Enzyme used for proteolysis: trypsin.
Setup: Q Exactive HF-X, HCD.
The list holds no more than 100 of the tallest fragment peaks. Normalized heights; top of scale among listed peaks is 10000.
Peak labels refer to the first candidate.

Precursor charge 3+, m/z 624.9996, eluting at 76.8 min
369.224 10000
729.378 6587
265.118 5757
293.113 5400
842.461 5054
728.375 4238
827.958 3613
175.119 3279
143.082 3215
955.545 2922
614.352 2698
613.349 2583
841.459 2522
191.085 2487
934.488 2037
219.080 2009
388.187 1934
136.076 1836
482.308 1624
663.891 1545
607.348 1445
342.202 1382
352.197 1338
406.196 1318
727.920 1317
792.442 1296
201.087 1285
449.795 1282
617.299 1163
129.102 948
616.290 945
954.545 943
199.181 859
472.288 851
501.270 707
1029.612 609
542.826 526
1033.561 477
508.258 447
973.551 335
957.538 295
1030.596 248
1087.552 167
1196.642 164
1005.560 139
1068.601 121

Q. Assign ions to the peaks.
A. y(1) at 175.119 | y(7)^2 at 449.795 | y(9)^2 at 542.826 | y(10)^2 at 607.348 | y(11)^2 at 663.891 | y(12)^2 at 727.920 | y(13)^2 at 792.442 | y(14)^2 at 827.958 | b(2) at 219.080 | a(2) at 191.085

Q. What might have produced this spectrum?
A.
1. SMAEQIEADVILLRER (99%)
Likely also present: EYLLDMIPPR, 2+, precursor 623.83. Ions: b(2) at 293.113 | y(3) at 369.224 | b(3) at 406.196 | y(4) at 482.308 | y(5) at 613.349 | y(6) at 728.375 | y(7) at 841.459 | y(8) at 954.545